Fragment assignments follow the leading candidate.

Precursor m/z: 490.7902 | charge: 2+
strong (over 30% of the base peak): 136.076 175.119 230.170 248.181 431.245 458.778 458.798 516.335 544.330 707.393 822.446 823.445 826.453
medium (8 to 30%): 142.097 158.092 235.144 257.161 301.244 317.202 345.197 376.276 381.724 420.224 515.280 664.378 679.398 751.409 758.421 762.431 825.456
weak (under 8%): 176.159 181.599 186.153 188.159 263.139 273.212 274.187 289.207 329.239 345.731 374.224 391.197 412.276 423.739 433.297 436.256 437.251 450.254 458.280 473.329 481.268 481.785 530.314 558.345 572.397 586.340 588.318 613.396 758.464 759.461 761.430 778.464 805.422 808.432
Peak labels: {"544.330": "b4", "175.119": "y1", "230.170": "cleaved tag", "707.393": "b5", "136.076": "imm Y", "516.335": "a4", "431.245": "b3", "679.398": "a5", "158.092": "y1-NH3", "664.378": "y6", "317.202": "b1", "420.224": "y3-NH3", "257.161": "y2-NH3", "289.207": "a1", "481.785": "parent-H2O^2", "274.187": "y2", "391.197": "int GGLY", "374.224": "b2", "437.251": "y3"}
Possible sequences:
- [TMT6plex]-SGGLYVR (prob. 99%)
Calculated monoisotopic mass: 979.5654 Da; Mass error: +0.5 ppm; Explained intensity: 49%; Stretches of unproven order: none

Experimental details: The biological source of the sample is Rattus norvegicus. Sample conditions: material: whole brain. Protease used: trypsin. Note that the data were acquired on Orbitrap Fusion with HCD fragmentation.